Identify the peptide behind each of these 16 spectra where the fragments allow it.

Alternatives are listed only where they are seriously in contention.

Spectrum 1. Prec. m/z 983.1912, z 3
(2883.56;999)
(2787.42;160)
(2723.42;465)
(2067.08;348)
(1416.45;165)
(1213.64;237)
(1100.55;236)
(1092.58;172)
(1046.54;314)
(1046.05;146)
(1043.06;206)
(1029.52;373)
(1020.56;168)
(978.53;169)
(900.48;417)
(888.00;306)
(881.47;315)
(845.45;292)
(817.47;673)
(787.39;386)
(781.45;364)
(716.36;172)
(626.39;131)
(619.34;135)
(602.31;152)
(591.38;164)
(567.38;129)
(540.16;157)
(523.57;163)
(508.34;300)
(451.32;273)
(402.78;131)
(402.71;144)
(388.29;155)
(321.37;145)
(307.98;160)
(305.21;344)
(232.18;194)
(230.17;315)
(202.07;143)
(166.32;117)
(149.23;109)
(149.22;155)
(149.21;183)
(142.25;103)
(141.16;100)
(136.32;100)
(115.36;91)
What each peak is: none made
Proposed sequence: not identified

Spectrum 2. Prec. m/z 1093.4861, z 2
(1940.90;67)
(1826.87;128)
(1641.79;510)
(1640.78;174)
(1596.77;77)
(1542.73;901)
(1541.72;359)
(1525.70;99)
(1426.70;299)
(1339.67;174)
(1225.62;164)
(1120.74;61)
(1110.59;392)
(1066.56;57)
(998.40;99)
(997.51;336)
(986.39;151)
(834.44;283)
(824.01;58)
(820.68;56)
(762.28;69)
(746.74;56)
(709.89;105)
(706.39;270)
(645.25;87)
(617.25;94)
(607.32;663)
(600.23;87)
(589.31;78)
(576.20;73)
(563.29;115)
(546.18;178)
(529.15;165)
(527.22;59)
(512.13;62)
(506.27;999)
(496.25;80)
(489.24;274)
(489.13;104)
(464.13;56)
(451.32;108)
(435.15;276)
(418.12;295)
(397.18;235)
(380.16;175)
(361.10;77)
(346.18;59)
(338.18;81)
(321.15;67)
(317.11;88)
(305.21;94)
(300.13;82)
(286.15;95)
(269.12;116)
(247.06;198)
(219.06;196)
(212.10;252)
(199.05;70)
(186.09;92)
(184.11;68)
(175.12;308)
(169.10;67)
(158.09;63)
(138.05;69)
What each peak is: y1 +R 175.12; y2 +Y 338.18; y4 +PA 506.27; y5 +T 607.32; y6 +V 706.39; y7 +Q 834.44; y8 +Y 997.51; y9 +I 1110.59; y10 +D 1225.62; y11 +N 1339.67; y12 +S 1426.70; y13 +D 1541.72; y14 +V 1640.78; b2 +C[+45.9877]P 247.06; b3 +N 361.10; b4 +G 418.12; b5 +Q 546.18; b6 +V 645.25; y1-NH3 158.09; y2-NH3 321.15; y4-NH3 489.24; y5-H2O 589.31; b5-NH3 529.15; a2 219.06; a6 617.25; internal PA 169.10; internal PN-CO 184.11; internal GQ 186.09; internal PN 212.10; internal PNG 269.12; internal NGQ 300.13; internal DSN 317.11; internal PNGQ 397.18; internal PNGQV 496.25
Proposed sequence: C[+45.9877]PNGQVDSNDIYQVTPAYR
Confidence: 90%

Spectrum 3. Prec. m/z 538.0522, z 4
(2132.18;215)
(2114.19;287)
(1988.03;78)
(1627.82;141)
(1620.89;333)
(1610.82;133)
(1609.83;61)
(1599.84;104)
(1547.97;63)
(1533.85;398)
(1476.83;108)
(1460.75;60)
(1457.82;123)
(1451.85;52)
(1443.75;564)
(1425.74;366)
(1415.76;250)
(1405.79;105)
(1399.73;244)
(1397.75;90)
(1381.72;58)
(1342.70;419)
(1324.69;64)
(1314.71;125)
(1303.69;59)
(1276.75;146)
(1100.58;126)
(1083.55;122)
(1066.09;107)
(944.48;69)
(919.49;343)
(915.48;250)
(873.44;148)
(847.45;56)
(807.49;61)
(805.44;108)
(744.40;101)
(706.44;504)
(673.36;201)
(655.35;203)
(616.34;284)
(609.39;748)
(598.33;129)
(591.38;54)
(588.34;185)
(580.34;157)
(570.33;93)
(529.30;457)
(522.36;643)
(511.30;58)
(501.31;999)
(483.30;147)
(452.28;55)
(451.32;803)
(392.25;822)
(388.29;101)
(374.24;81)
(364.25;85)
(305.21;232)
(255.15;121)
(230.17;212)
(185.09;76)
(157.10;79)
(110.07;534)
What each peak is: y1 +K(+304.21) 451.32; y2 +A 522.36; y3 +S 609.39; y4 +P 706.44; y5 +T 807.49; y9 1276.75; y10 +E 1405.79; y11 +A 1476.83; y12 +G 1533.85; y13 +S 1620.89; b1 +(+304.21)-S 392.25; b2 +H 529.30; b3 +S 616.34; b4 +G 673.36; b5 +A 744.40; b6 +E 873.44; b7 +A 944.48; b8 +R 1100.58; b10 +LE 1342.70; b11 +T 1443.75; b13 +PS 1627.82; y3-H2O 591.38; b2-H2O 511.30; b3-H2O 598.33; b4-H2O 655.35; b8-NH3 1083.55; b10-H2O 1324.69; b11-H2O 1425.74; b13-H2O 1609.83; a1 364.25; a2 501.31; a3 588.34; a10 1314.71; a11 1415.76; a13 1599.84; internal PS-CO 157.10; internal PS 185.09; H immonium 110.07; whole tag 305.21
Proposed sequence: (+304.21)-SHSGAEARLETPSAK(+304.21)
Confidence: 99%
Bond coverage: 13 of 14

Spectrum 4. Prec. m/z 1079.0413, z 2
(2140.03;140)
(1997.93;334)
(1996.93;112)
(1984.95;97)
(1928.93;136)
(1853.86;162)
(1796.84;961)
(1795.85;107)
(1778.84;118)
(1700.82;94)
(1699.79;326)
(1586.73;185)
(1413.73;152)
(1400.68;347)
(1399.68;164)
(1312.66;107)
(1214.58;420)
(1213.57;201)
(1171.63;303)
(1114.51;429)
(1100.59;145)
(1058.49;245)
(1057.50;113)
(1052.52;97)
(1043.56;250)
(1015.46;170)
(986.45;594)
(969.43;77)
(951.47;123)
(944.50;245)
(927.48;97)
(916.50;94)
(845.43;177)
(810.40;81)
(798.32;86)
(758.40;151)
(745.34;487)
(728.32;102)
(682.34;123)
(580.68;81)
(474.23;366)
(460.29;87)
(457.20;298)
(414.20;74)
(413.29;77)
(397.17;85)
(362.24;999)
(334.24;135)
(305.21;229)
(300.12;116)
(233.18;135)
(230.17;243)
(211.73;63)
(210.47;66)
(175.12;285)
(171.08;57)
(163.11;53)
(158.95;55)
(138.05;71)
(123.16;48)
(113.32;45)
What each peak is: y1 +R 175.12; y4 +P(+15.99)GE 474.23; y7 +P(+15.99)GT 745.34; y10 +P(+15.99)GA 986.45; y12 +GA 1114.51; y13 +V 1213.57; y15 +SV 1399.68; y19 1795.85; b1 +(+304.21)-G 362.24; b5 758.40; b6 +S 845.43; b7 +V 944.50; b8 +V 1043.56; b9 +G 1100.59; b10 +A 1171.63; y4-NH3 457.20; y7-NH3 728.32; y10-NH3 969.43; a1 334.24; a7 916.50; internal P(+15.99)G 171.08; internal P(+15.99)GE 300.12; internal PP(+15.99)GE 397.17; whole tag 305.21
Proposed sequence: (+304.21)-GPP(+15.99)GESVVGAP(+15.99)GAP(+15.99)GTP(+15.99)GER
Confidence: 70%

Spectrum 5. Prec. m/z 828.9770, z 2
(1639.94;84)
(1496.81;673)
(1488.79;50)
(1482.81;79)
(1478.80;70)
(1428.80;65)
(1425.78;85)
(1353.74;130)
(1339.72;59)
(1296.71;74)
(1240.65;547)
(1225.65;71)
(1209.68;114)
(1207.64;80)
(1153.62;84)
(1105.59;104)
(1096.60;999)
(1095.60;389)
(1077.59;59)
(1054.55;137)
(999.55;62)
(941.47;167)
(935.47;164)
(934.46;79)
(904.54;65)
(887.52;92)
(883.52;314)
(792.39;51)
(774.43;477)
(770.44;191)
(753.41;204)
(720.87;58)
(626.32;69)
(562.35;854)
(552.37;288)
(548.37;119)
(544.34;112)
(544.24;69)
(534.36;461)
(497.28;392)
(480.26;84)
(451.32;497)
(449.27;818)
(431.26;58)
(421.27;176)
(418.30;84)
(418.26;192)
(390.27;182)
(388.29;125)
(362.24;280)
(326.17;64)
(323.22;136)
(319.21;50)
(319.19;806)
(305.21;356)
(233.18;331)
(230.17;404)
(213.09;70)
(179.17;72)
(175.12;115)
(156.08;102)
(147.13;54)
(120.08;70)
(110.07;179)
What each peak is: y1 +K(+304.21) 451.32; y2 +T 552.37; y3 +W(+31.99) 770.44; y4 +L 883.52; y6 +PD 1095.60; b1 +(+304.21)-G 362.24; b2 +S 449.27; b3 +L 562.35; b5 +PD 774.43; b6 +L 887.52; b7 +W(+31.99) 1105.59; y3-NH3 753.41; y6-H2O 1077.59; b2-H2O 431.26; b3-H2O 544.34; a2 421.27; a3 534.36; internal LPD 326.17; internal PDLW(+31.99) 544.24; whole tag 305.21
Proposed sequence: (+304.21)-GSLPDLW(+31.99)TK(+304.21)
Confidence: 45%
Next best: (+304.21)-GSIPDLW(+31.99)TK(+304.21) - 45%
Leucine and isoleucine cannot be told apart here.

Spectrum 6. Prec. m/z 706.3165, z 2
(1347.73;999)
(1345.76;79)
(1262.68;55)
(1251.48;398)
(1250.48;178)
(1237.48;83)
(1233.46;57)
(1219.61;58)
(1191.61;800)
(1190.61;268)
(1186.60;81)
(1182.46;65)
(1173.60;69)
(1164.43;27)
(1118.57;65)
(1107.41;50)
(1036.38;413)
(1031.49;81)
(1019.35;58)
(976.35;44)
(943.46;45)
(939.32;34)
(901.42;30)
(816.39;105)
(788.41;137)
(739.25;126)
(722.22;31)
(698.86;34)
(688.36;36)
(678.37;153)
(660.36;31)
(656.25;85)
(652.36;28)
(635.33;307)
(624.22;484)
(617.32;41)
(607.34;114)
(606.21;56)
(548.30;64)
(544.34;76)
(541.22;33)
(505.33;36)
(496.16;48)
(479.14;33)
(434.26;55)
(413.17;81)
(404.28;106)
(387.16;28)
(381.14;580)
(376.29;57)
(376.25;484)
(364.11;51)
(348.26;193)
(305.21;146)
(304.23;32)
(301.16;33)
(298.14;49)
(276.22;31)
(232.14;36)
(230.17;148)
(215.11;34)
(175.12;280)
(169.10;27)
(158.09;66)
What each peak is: y1 +R 175.12; y2 +G 232.14; y3 +C[+45.9877] 381.14; y4 +D 496.16; y5 +Q 624.22; y6 +D 739.25; y8 +AE 939.32; y9 +P 1036.38; b1 +[+304.2071]-A 376.25; b3 +PA 544.34; b5 +ED 788.41; b7 +QD 1031.49; y1-NH3 158.09; y2-NH3 215.11; y3-NH3 364.11; y4-NH3 479.14; y5-H2O 606.21; y6-NH3 722.22; y9-NH3 1019.35; a1 348.26; internal PAE 298.14; internal PAED 413.17; internal PAEDQ 541.22; internal PAEDQD 656.25; whole tag 305.21
Proposed sequence: [+304.2071]-APAEDQDC[+45.9877]GR
Confidence: 90%

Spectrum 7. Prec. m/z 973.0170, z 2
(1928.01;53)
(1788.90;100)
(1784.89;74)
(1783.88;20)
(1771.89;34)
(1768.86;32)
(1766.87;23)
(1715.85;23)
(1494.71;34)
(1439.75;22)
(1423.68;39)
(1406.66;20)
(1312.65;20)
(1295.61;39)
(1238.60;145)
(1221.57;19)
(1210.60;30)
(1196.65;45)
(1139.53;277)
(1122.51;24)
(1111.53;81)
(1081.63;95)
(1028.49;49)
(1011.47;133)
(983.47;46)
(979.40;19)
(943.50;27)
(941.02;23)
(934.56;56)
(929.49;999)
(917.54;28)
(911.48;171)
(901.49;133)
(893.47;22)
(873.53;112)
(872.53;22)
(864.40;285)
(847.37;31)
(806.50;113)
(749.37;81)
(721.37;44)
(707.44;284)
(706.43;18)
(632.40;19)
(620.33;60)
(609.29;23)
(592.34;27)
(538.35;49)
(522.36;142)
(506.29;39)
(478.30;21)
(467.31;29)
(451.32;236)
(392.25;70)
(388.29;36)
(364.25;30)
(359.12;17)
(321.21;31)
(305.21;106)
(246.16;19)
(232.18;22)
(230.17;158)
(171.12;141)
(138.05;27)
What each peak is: y1 +K(+304.21) 451.32; y2 +A 522.36; y4 +GQ 707.44; y5 +V 806.50; y6 +Q 934.56; y7 +F 1081.63; y8 +D 1196.65; y10 +NE 1439.75; b1 +(+304.21)-S 392.25; b2 +N 506.29; b3 +N 620.33; b4 +E 749.37; b5 +D 864.40; b6 +F 1011.47; b7 +Q 1139.53; b8 +V 1238.60; b9 +G 1295.61; b10 +Q 1423.68; b11 +A 1494.71; y3-H2O 632.40; y6-NH3 917.54; b5-NH3 847.37; b7-NH3 1122.51; b8-NH3 1221.57; a1 364.25; a2 478.30; a3 592.34; a4 721.37; a6 983.47; a7 1111.53; a8 1210.60; internal NED 359.12; whole tag 305.21
Proposed sequence: (+304.21)-SNNEDFQVGQAK(+304.21)
Confidence: 99%
Bond coverage: 11 of 11

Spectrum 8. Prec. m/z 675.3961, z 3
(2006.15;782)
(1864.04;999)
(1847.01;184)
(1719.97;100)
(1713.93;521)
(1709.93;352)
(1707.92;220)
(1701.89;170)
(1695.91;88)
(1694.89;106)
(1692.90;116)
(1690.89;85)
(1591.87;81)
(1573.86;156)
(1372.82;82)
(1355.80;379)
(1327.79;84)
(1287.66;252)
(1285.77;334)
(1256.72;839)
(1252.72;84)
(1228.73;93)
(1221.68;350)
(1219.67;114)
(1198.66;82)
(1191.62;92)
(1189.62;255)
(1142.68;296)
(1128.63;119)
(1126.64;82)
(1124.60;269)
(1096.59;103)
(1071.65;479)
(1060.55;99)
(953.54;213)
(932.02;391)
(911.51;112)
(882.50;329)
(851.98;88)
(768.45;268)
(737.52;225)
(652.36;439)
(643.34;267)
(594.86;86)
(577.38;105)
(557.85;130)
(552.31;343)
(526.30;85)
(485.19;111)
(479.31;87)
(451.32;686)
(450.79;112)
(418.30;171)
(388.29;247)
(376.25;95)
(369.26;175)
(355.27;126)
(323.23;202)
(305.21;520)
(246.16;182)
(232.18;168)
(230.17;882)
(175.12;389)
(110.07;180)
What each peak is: y1 +K(+304.21) 451.32; y3 +VW(+31.99) 768.45; y4 +N 882.50; y5 +A 953.54; y7 +GN 1124.60; y8 +Y 1287.66; b1 +(+304.21)-K(+304.21) 737.52; b1^2 369.26; b2^2 +Y 450.79; b3^2 +G 479.31; b4 +N 1071.65; b5 +A 1142.68; b6 +N 1256.72; b7 +V 1355.80; b8 +W(+31.99) 1573.86; y2-NH3 652.36; a6 1228.73; a7 1327.79; whole tag 305.21
Proposed sequence: (+304.21)-K(+304.21)YGNANVW(+31.99)K(+304.21)
Confidence: 90%
Bond coverage: 8 of 8

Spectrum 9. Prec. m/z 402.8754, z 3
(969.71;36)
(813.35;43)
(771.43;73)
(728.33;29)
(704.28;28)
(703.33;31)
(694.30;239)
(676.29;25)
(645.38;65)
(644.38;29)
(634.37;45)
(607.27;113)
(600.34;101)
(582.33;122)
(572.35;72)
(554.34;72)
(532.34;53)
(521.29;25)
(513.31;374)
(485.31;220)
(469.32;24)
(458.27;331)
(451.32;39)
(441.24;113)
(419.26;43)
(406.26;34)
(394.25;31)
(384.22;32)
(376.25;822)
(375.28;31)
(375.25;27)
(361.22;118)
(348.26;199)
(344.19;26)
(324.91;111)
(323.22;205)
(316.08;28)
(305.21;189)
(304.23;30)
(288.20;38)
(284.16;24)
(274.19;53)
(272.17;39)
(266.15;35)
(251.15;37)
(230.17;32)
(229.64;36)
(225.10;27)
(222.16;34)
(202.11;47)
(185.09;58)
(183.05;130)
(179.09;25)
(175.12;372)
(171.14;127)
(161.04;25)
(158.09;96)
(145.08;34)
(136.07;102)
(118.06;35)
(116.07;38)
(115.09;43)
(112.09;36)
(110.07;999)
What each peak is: y1 +R 175.12; y2 +V 274.19; y3 +S 361.22; y4 +P 458.27; y4^2 229.64; y5 +C[+45.9877] 607.27; y6 +S 694.30; b1 +[+304.2071]-A 376.25; b2 +H 513.31; b3 +S 600.34; y1-NH3 158.09; y3-NH3 344.19; y4-NH3 441.24; y6-H2O 676.29; y7-H2O 813.35; b3-H2O 582.33; a1 348.26; a2 485.31; a3 572.35; internal PS 185.09; internal HS 225.10; internal PSV-H2O 266.15; internal PSV 284.16; H immonium 110.07; R-NH3 immonium 112.09; whole tag 305.21
Proposed sequence: [+304.2071]-AHSC[+45.9877]PSVR
Confidence: 90%

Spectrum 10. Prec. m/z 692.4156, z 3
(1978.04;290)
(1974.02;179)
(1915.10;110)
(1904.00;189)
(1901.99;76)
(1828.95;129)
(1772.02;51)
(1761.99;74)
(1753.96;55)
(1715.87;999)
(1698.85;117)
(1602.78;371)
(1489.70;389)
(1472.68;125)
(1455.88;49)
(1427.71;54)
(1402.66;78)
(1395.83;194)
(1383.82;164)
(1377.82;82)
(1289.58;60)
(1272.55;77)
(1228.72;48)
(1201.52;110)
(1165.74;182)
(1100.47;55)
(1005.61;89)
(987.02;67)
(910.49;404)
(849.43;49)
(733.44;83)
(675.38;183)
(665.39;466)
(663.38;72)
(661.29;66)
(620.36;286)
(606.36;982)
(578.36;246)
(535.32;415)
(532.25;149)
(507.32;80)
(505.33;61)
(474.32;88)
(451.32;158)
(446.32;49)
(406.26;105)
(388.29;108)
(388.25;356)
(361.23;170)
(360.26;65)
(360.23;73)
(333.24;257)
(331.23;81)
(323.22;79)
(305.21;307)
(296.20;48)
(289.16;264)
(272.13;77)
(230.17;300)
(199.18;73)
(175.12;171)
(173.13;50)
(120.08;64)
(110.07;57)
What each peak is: y1 +K(+304.21) 451.32; y5 910.49; y7 +LK(+304.21) 1455.88; b1 +(+304.21)-T 406.26; b2 +V 505.33; b3 +D 620.36; b4 +L 733.44; b5 +K(+304.21) 1165.74; b7 +PD 1377.82; whole tag 305.21
Proposed sequence: (+304.21)-TVDLK(+304.21)PDW(+3.99)GK(+304.21)
Confidence: 40%

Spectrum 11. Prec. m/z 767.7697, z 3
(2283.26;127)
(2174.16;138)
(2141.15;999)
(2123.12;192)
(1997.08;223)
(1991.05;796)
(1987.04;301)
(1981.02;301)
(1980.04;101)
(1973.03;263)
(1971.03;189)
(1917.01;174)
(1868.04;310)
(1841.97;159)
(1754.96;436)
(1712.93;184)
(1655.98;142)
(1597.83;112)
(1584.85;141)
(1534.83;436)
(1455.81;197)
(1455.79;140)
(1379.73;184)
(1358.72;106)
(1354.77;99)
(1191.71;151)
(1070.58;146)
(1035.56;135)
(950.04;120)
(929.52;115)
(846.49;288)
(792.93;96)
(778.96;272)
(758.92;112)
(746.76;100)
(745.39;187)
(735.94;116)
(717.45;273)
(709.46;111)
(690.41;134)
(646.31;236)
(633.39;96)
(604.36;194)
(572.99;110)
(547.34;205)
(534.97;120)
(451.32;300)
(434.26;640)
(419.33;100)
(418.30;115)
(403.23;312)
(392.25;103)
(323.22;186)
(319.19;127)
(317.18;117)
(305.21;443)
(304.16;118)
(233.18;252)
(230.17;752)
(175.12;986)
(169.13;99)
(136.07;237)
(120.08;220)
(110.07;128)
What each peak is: none made
Proposed sequence: no reliable match

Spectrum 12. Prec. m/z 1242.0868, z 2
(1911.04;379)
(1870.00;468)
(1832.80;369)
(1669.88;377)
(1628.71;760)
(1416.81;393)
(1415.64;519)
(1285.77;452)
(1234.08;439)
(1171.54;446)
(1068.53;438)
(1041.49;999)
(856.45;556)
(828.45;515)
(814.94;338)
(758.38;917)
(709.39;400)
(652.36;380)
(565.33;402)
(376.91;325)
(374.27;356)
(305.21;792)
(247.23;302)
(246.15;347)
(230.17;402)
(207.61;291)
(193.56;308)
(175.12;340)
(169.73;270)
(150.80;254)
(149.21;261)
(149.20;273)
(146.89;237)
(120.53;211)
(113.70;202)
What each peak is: y1 +R 175.12; y2 +A 246.15; y7 758.38; y10 +GPE 1041.49; y14 1415.64; b2 +(+304.21)-PY 565.33; b3 +S 652.36; b4 +G 709.39; b5 +F 856.45; b7 +PD 1068.53; a1 374.27; a5 828.45; whole tag 305.21
Proposed sequence: (+304.21)-PYSGFPDASSEGPEPTQGEAR
Confidence: 90%
Bond coverage: 9 of 20

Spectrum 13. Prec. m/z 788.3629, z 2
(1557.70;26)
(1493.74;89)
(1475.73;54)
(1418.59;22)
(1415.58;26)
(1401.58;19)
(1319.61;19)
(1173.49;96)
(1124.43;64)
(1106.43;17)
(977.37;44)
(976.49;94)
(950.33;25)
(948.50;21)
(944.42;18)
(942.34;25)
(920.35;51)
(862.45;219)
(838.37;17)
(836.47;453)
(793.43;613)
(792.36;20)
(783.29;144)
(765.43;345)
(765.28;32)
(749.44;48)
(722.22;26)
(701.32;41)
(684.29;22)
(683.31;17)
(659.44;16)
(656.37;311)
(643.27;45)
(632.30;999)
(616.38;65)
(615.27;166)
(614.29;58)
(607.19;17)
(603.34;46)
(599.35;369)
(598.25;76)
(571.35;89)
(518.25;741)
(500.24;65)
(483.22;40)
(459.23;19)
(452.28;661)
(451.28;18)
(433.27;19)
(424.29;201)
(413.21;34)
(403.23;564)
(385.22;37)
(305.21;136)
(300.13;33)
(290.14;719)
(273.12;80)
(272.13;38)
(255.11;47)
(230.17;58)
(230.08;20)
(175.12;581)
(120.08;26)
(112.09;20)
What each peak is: y1 +R 175.12; y2 +D 290.14; y3 +L 403.23; y4 +D 518.25; y5 +N 632.30; y6 +C[+47.9847] 783.29; y7 +H 920.35; y8 +G 977.37; y9 +F 1124.43; b1 +[+304.2071]-F 452.28; b2 +F 599.35; b3 +G 656.37; b4 +H 793.43; b5 +C[+47.9847] 944.42; b7 +ND 1173.49; y2-H2O 272.13; y2-NH3 273.12; y3-H2O 385.22; y4-H2O 500.24; y5-H2O 614.29; y5-NH3 615.27; y6-H2O 765.28; y9-H2O 1106.43; a1 424.29; a2 571.35; a4 765.43; internal ND 230.08; R-NH3 immonium 112.09; F immonium 120.08; whole tag 305.21
Proposed sequence: [+304.2071]-FFGHC[+47.9847]NDLDR
Confidence: 40%

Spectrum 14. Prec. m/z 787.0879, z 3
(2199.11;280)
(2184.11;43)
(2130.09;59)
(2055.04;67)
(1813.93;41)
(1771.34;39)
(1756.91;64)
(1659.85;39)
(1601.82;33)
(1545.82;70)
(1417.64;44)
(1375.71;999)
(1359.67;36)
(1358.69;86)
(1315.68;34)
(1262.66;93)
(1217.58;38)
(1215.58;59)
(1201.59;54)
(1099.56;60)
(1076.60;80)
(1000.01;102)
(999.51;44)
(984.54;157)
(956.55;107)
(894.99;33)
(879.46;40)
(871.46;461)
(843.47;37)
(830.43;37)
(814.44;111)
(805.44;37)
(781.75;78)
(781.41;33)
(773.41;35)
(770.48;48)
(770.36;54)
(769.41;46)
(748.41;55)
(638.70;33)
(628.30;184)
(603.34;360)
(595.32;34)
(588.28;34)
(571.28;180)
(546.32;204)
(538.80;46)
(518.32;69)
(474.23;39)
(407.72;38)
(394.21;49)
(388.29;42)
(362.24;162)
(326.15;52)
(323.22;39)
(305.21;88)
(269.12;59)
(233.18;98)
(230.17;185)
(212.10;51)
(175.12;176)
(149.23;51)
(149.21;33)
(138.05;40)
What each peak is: y1 +R 175.12; y4 +P(+15.99)GE 474.23; y7 +K(+304.21)GP(+15.99) 1076.60; y7^2 538.80; y9 +GE 1262.66; y10 +P(+15.99) 1375.71; y12 +GI 1545.82; y12^2 773.41; y13 +N 1659.85; y13^2 830.43; y14 +P 1756.91; y15 +G 1813.93; y17^2 +P(+15.99)A 999.51; b1 +(+304.21)-G 362.24; b3 +P(+15.99)A 546.32; b4 +G 603.34; b6 +PN 814.44; b7 +G 871.46; b8 +I 984.54; y10-NH3 1358.69; a3 518.32; a7 843.47; a8 956.55; precursor-NH3^3 781.41; internal PN 212.10; internal GPN 269.12; internal GPNG 326.15; whole tag 305.21; y17^2 iso1 1000.01
Proposed sequence: (+304.21)-GP(+15.99)AGPNGIP(+15.99)GEK(+304.21)GP(+15.99)P(+15.99)GER
Confidence: 75%

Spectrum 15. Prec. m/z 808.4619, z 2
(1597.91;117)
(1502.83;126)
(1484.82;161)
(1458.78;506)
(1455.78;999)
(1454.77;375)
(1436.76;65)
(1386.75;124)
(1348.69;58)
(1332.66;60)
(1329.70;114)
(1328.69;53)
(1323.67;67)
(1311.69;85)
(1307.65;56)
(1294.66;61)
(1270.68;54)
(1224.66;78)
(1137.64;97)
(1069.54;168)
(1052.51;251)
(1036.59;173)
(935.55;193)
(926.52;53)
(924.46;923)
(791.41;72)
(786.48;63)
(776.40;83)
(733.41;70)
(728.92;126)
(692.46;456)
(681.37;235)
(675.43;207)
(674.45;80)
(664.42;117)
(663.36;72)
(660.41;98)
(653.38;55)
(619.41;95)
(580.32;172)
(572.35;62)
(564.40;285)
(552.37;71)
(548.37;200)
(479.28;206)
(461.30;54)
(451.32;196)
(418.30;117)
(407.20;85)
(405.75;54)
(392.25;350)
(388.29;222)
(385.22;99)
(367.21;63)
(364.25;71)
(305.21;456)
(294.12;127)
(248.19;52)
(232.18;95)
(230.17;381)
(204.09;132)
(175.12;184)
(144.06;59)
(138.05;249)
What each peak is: y2 +K(+304.21)L 564.40; y3 +Q 692.46; y5 +QD 935.55; y6 +T 1036.59; y7 +T 1137.64; y8 +S 1224.66; b1 +(+304.21)-S 392.25; b2 +S 479.28; b3 +T 580.32; b4 +T 681.37; b6 +QD 924.46; b7 +Q 1052.51; b8 +K(+304.21) 1484.82; y3-H2O 674.45; y3-NH3 675.43; b4-H2O 663.36; b5-H2O 791.41; a1 364.25; a4 653.38; whole tag 305.21
Proposed sequence: (+304.21)-SSTTQDQK(+304.21)L
Confidence: 99%
Bond coverage: 7 of 8

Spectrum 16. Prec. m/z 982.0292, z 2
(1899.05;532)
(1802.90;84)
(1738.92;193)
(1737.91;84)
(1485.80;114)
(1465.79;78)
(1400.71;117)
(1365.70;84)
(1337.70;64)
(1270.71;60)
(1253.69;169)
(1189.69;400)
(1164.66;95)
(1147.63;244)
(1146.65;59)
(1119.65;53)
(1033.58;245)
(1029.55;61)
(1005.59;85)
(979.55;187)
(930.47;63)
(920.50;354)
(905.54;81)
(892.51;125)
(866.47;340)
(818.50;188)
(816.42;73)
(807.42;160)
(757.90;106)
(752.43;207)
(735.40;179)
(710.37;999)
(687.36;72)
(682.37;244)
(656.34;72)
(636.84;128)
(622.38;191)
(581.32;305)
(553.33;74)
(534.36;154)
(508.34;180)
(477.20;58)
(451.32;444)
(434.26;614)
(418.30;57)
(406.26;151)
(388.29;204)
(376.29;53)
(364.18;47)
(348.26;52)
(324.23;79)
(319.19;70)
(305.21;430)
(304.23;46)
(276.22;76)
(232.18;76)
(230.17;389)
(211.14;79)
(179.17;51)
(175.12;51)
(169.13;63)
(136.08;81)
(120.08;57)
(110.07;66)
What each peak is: y1 +K(+304.21) 451.32; y3 +W(+31.99)M(+15.99) 816.42; y4 +N 930.47; y7 +PLL 1253.69; b1 +(+304.21)-E 434.26; b2 +F 581.32; b3 +E 710.37; b4 +P 807.42; b5 +L 920.50; b6 +L 1033.58; b7 +N 1147.63; b8 +W(+31.99) 1365.70; y2-CH4SO 534.36; y3-CH4SO 752.43; y4-CH4SO 866.47; y5-CH4SO 979.55; y7-CH4SO 1189.69; y9-CH4SO 1465.79; a1 406.26; a2 553.33; a3 682.37; a5 892.51; a6 1005.59; a8 1337.70; internal PL 211.14; internal PLL 324.23; internal PLLNW(+31.99) 656.34; F immonium 120.08; whole tag 305.21
Proposed sequence: (+304.21)-EFEPLLNW(+31.99)M(+15.99)K(+304.21)
Confidence: 90%
Bond coverage: 9 of 9

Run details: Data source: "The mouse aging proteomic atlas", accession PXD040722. The material is from Mus musculus. Proteolytic enzyme: trypsin. Instrument for these spectra: Orbitrap Fusion Lumos.